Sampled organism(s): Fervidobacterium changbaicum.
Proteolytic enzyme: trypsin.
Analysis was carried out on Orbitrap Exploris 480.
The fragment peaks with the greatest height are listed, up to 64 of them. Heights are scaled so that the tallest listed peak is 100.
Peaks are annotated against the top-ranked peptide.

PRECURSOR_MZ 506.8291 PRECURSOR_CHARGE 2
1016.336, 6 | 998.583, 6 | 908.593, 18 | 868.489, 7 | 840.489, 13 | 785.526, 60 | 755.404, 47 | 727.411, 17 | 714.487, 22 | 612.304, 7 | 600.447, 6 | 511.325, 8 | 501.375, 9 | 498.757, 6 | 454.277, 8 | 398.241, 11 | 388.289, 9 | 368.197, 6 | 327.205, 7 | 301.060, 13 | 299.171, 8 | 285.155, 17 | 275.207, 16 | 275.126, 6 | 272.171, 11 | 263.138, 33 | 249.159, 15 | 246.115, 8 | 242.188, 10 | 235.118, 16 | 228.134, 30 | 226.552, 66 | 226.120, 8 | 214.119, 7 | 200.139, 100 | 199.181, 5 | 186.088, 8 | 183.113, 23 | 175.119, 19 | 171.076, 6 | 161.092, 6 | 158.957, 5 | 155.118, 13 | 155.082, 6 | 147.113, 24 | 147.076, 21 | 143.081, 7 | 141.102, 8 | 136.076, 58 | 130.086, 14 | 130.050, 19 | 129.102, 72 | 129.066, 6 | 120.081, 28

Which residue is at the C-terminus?
It is lysine (K).

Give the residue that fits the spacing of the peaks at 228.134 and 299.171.
The step is 71.037; alanine (A) has residue mass 71.037 and matches it.

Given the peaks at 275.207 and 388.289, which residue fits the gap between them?
With a residue mass of 113.084, leucine or isoleucine (L/I) matches the gap of 113.082.

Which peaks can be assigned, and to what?
y1-H2O (129.102); y1-NH3 (130.086); y1 (147.113); a2 (200.139); b2 (228.134); y2 (275.207); internal ANV (285.155); b3 (299.171); internal NVL (327.205); y3 (388.289); internal LANV (398.241); y4 (501.375); y5 (600.447); y6 (714.487); y7 (785.526)

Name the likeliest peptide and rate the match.
NLANVLIKK 0.99

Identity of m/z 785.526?
The annotation at m/z 785.526 is y7, which stands for the last 7 residues (ANVLIKK), charge 1+.

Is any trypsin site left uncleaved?
Missed after K8; count 1.